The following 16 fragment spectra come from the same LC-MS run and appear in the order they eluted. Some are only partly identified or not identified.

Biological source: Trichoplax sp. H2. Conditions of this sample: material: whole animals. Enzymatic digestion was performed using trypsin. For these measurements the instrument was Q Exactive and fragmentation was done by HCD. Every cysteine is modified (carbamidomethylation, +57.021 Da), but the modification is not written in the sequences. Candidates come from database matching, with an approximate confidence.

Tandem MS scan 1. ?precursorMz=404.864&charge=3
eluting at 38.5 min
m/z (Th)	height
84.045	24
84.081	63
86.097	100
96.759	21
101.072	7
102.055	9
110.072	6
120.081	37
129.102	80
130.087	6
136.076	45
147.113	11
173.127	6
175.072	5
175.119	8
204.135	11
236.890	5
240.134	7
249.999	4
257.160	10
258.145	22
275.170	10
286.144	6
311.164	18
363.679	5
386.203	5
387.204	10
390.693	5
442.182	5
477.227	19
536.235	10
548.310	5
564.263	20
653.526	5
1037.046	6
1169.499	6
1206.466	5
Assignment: YKEDISSDQK
Confidence: probable
PTMs: none; Neutral mass: 1211.570 Da
Matched peaks: 147.113 y1, 275.170 y2, 477.227 y4, 564.263 y5, 536.235 b4, 129.102 y1-H2O, 130.087 y1-NH3, 257.160 y2-H2O, 258.145 y2-NH3, 84.045 imm. E-H2O, 84.081 imm. K-NH3, 86.097 imm. L/I, 101.072 imm. Q, 102.055 imm. E, 136.076 imm. Y

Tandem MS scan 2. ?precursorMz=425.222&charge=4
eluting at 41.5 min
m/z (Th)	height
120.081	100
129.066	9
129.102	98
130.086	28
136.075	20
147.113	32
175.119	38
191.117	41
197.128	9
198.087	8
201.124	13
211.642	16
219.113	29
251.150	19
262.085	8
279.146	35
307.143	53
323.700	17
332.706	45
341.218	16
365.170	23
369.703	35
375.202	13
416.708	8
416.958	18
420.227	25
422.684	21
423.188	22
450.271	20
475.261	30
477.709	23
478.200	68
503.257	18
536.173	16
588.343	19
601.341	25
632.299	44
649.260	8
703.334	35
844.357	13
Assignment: none found
Neutral mass: 1696.859 Da

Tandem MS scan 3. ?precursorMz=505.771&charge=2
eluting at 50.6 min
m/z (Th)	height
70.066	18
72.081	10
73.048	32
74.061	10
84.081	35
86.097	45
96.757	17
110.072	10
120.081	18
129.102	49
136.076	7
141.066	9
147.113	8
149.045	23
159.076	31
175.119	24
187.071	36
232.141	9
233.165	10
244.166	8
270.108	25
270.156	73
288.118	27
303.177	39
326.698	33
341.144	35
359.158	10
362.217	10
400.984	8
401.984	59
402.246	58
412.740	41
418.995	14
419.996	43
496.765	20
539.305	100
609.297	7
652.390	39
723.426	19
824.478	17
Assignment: KLHDDVQR
Confidence: unlikely
Neutral mass: 1009.527 Da
Matched peaks: 175.119 y1, 303.177 y2, 402.246 y3, 609.297 b5, 362.217 b3-NH3, 496.765 prec-H2O++, 72.081 imm. V, 84.081 imm. K-NH3, 86.097 imm. L/I, 110.072 imm. H

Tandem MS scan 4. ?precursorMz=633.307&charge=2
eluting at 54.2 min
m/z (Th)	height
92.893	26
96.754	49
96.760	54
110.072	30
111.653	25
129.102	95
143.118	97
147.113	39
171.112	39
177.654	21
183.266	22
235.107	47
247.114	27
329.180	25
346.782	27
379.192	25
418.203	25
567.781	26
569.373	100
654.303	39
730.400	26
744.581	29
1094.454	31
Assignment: unassigned
Neutral mass: 1264.599 Da

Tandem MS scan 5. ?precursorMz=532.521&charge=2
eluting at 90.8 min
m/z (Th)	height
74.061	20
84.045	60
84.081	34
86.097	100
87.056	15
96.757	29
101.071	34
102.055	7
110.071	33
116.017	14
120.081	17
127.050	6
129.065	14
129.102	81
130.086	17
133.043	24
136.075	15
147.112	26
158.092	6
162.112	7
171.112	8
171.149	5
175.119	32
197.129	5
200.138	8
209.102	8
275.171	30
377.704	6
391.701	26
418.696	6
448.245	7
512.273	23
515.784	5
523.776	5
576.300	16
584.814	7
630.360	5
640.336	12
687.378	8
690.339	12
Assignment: unknown
Neutral mass: 1063.027 Da

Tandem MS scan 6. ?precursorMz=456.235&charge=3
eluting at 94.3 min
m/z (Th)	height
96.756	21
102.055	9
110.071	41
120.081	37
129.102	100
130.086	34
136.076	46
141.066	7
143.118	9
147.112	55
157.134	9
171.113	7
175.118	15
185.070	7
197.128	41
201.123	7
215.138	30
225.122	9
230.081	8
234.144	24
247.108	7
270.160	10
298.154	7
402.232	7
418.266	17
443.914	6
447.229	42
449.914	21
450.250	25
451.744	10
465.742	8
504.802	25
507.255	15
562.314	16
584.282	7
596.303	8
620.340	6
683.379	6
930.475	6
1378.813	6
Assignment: unknown
Neutral mass: 1365.683 Da

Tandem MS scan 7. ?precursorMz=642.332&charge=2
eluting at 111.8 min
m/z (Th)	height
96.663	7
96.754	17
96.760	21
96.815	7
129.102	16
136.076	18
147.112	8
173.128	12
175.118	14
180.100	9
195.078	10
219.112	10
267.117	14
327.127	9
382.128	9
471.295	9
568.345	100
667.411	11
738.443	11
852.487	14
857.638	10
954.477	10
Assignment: no peptide assigned
Neutral mass: 1282.649 Da

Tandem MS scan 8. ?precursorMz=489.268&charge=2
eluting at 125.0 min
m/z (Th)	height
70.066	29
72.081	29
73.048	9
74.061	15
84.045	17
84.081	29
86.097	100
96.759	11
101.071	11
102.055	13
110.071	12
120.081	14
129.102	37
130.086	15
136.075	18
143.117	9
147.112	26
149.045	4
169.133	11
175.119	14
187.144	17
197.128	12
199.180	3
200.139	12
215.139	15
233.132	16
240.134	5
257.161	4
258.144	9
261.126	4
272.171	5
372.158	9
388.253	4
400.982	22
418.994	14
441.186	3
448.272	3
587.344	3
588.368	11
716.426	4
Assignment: none found
Neutral mass: 976.521 Da

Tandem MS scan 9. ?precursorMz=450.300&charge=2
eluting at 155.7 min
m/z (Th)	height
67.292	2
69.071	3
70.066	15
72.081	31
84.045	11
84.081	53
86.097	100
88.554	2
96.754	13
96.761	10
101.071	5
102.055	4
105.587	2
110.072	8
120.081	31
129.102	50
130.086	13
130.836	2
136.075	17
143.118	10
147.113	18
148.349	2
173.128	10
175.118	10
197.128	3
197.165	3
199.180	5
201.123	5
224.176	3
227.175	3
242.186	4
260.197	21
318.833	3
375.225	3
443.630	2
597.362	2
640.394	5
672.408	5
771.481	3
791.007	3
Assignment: KLGLLDLK
Confidence: possible
Neutral mass: 898.585 Da
Matched peaks: 147.113 y1, 260.197 y2, 375.225 y3, 242.186 b2, 129.102 y1-H2O, 130.086 y1-NH3, 224.176 b2-H2O, 84.081 imm. K-NH3, 86.097 imm. L/I

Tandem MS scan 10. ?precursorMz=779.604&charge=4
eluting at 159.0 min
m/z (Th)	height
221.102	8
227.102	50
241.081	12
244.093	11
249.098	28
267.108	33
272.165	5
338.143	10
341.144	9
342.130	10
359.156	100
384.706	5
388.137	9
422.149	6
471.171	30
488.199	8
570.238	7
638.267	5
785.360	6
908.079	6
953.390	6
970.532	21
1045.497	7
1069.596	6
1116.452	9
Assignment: unknown
Neutral mass: 3114.387 Da

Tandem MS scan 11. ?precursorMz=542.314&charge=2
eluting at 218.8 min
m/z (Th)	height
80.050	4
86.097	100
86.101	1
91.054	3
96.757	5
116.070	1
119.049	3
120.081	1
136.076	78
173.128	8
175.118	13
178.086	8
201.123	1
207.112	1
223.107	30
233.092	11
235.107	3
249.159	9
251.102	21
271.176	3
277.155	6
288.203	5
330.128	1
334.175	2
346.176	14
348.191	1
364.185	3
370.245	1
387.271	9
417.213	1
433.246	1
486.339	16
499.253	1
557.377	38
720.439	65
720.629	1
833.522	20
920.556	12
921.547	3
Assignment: unidentified
Neutral mass: 1082.613 Da

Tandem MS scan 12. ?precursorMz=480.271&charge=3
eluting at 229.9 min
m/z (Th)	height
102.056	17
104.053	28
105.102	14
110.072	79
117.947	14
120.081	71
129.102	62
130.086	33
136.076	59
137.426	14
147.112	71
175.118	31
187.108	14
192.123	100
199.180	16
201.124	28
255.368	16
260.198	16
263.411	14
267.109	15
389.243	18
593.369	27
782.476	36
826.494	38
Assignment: unknown
Neutral mass: 1437.791 Da

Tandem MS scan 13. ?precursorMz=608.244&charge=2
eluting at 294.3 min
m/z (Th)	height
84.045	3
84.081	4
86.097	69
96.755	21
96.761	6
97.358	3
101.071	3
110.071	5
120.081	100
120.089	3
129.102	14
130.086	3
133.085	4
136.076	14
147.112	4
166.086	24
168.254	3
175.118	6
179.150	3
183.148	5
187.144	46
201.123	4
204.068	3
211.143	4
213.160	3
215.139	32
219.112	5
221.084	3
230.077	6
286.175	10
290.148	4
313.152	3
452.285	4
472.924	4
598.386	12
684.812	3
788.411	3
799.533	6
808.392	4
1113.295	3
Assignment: not identified
Neutral mass: 1214.473 Da

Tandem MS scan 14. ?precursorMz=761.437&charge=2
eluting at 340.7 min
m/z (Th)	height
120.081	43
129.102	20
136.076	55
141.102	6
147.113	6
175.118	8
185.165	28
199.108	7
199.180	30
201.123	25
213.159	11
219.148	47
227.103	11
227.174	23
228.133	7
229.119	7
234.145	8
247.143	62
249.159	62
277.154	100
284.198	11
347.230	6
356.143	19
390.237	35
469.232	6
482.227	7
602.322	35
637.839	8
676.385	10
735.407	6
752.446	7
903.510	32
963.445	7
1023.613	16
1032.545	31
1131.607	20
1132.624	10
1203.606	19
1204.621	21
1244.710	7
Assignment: IYLVEGAVSDLITK isolated at M+1
Confidence: likely
Neutral mass: 1520.859 Da (M+1 peak)
Matched peaks: 147.113 y1, 676.385 y6, 903.510 y9, 1032.545 y10, 1131.607 y11, 1244.710 y12, 277.154 b2, 390.237 b3, 129.102 y1-H2O, 249.159 a2, 185.165 int LV-CO, 199.180 int LI-CO, 201.123 int VE-CO, 213.159 int LV, 227.174 int LI, 228.133 int GAV, 229.119 int VE, 136.076 imm. Y

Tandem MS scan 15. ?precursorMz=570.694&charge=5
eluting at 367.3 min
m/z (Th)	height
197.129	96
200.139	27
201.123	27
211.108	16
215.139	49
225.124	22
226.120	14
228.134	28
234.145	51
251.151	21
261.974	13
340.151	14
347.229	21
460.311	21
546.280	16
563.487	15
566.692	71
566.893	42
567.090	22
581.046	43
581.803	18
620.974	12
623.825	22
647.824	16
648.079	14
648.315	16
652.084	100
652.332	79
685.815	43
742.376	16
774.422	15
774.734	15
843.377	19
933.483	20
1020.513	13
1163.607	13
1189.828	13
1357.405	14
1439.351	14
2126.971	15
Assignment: not identified
Neutral mass: 2848.434 Da

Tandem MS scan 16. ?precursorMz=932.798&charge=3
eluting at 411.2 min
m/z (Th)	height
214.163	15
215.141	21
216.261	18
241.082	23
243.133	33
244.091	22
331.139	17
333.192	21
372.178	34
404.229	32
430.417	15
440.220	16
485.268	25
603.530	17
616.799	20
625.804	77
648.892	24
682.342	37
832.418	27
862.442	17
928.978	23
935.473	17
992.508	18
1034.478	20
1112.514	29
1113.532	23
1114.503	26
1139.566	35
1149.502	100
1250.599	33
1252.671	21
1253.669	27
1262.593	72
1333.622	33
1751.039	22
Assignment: none found
Neutral mass: 2795.372 Da